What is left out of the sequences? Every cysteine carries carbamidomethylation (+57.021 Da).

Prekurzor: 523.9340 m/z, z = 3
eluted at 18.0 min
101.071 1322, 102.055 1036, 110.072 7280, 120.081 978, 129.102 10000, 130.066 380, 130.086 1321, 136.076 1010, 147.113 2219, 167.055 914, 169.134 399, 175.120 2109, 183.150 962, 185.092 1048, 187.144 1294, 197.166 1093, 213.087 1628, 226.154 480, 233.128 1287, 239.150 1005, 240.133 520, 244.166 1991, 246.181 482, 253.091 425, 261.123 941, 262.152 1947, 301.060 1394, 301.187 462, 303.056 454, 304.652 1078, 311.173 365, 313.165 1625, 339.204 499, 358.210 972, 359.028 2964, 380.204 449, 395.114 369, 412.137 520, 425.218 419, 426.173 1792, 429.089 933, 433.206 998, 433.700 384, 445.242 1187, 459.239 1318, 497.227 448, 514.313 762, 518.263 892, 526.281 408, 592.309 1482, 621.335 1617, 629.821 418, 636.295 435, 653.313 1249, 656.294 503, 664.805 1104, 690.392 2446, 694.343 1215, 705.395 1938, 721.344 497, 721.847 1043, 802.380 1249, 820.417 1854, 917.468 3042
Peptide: KICNHPDLFSGGPK [very high, 99%]
Mods: only the fixed ones; Chemical formula: C69H108N20O20S; Monoisotopic mass: 1568.7769 Da; From protein: DNA excision repair protein ERCC-6 (ERCC6, Q03468); Position in protein: 804-817; Order not shown by the fragments: C3-H5
Assignments:
147.11	y1+ +K
244.17	y2+ +P
301.19	y3+ +G
358.21	y4+ +G
445.24	y5+ +S
592.31	y6+ +F
705.40	y7+ +L
820.42	y8+ +D
917.47	y9+ +P
459.24	y9++
664.81	y12++ +CNH
721.34	y13++ +I
653.31	b5+
433.21	b7++ +PD
129.10	y1-H2O+
130.09	y1-NH3+
226.15	y2-H2O+
656.29	y12-NH3++
636.30	b5-NH3+
518.26	p-NH3+++
412.14	int(CNH)
110.07	immonium H
120.08	immonium F

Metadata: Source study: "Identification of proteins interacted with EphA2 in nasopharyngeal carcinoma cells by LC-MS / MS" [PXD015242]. Organism: Homo sapiens. Sample details: strain: 5-8F nasopharyngeal carcinoma cell line; material: cell lysate; health: nasopharyngeal carcinoma; extract: anti-EphA2 co-immunoprecipitate, SDS-PAGE in-gel tryptic digest. Protease: trypsin. Instrument: Q Exactive (fragmentation by HCD).